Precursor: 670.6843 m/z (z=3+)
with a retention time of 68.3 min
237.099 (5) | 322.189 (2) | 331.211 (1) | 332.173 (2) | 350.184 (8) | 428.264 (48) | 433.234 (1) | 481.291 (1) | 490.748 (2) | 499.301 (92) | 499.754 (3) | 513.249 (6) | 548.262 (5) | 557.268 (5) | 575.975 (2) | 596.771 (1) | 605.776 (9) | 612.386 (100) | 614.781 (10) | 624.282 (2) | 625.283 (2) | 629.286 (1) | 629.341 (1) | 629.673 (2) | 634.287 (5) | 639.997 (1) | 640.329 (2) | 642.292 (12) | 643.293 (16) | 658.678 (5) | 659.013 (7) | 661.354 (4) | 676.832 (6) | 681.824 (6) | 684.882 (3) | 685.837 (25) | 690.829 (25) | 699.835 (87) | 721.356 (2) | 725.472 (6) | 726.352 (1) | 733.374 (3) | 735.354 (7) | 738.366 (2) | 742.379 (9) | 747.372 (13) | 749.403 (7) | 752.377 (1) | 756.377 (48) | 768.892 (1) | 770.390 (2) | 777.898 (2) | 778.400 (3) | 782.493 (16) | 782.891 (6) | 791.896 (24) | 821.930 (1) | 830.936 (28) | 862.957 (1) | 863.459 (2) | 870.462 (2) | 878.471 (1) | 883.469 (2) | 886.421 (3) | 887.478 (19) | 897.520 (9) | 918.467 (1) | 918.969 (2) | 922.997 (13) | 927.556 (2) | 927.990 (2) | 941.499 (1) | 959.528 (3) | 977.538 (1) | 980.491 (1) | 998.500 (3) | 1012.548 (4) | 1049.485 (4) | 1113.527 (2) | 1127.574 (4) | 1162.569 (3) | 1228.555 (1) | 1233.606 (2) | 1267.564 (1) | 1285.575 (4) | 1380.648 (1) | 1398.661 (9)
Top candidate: [Formyl]-HAIYEKLDDDGLIAPGVR
ID confidence: leaning
Precursor neutral mass: 2009.031 Da
Annotated peaks: 331.21 (y(3) +GVR) | 428.26 (y(4) +P) | 499.30 (y(5) +A) | 612.39 (y(6) +I) | 725.47 (y(7) +L) | 782.49 (y(8) +G) | 897.52 (y(9) +D) | 1012.55 (y(10) +D) | 1127.57 (y(11) +D) | 684.88 (y(13)²⁺ +KL) | 749.40 (y(14)²⁺ +E) | 830.94 (y(15)²⁺ +Y) | 887.48 (y(16)²⁺ +I) | 923.00 (y(17)²⁺ +A) | 237.10 (b(2) +[Formyl]-HA) | 350.18 (b(3) +I) | 513.25 (b(4) +Y) | 642.29 (b(5) +E) | 770.39 (b(6) +K) | 883.47 (b(7) +L) | 998.50 (b(8) +D) | 499.75 (b(8)²⁺) | 1113.53 (b(9) +D) | 557.27 (b(9)²⁺) | 1228.56 (b(10) +D) | 614.78 (b(10)²⁺) | 1285.58 (b(11) +G) | 643.29 (b(11)²⁺) | 1398.66 (b(12) +L) | 699.84 (b(12)²⁺) | 756.38 (b(13)²⁺ +I) | 791.90 (b(14)²⁺ +A) | 918.47 (b(17)²⁺ +PGV) | 821.93 (y(15)-H2O²⁺) | 878.47 (y(16)-H2O²⁺) | 332.17 (b(3)-H2O) | 624.28 (b(5)-H2O) | 752.38 (b(6)-H2O) | 433.23 (b(7)-H2O²⁺) | 980.49 (b(8)-H2O) | 490.75 (b(8)-H2O²⁺) | 548.26 (b(9)-H2O²⁺) | 605.78 (b(10)-H2O²⁺) | 1267.56 (b(11)-H2O) | 634.29 (b(11)-H2O²⁺) | 1380.65 (b(12)-H2O) | 690.83 (b(12)-H2O²⁺) | 747.37 (b(13)-H2O²⁺) | 782.89 (b(14)-H2O²⁺) | 322.19 (a(3)) | 918.97 (b(17)²⁺ 13C)

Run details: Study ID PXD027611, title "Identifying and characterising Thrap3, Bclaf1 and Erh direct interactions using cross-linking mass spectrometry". Sample origin: Mus musculus. Conditions of this sample: strain: mouse embryonic stem cells; material: nuclear extract; treatment: DSSO cross-linking; extract: anti-ARID1A immunoprecipitation, high-pH reversed-phase fractionated. The digesting enzyme was trypsin. Mass spectrometer Orbitrap Fusion Lumos, fragmentation CID.